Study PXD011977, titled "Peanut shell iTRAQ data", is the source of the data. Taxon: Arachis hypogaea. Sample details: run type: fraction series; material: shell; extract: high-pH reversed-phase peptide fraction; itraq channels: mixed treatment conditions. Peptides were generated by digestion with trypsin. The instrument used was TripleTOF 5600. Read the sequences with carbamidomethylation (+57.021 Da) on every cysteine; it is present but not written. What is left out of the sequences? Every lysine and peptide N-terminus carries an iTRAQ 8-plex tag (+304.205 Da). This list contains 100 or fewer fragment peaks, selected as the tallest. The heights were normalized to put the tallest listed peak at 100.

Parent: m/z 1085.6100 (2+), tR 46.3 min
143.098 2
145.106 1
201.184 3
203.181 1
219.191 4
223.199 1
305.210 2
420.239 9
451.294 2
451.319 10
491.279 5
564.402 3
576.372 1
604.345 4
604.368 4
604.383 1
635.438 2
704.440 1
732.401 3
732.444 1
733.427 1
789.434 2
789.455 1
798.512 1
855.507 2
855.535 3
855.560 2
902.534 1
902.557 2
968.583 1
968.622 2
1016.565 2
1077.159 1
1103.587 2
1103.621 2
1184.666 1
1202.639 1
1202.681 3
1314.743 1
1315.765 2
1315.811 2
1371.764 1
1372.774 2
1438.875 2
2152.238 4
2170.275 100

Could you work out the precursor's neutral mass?
The value is 2169.205 Da, the product of (m/z − 1.00728) and 2.

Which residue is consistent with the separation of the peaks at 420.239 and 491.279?
The peaks are 71.040 apart, matching alanine (A) with residue mass 71.037.

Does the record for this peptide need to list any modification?
No.

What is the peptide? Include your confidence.
DALQGLNSVIGYAIK
Confidence: confident

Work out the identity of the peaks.
  420.239 b1
  451.319 y1
  491.279 b2
  564.402 y2
  576.372 a3
  604.368 b3
  635.438 y3
  789.434 b5
  798.512 y4
  855.535 y5
  902.534 b6
  968.622 y6
  1016.565 b7
  1103.587 b8
  1184.666 b9-H2O
  1202.681 b9
  1315.765 b10
  1372.774 b11
  1438.875 y11
  2170.275 p

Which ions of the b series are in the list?
b1, b2, b3, b5, b6, b7, b8, b9, b10 and b11.

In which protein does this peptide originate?
diaminopimelate decarboxylase (Ahy_B10g105507, A0A444X8L1), residues 114 to 128; the same sequence is also encoded elsewhere (other genes: 1).

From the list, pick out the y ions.
y1, y2, y3, y4, y5, y6 and y11.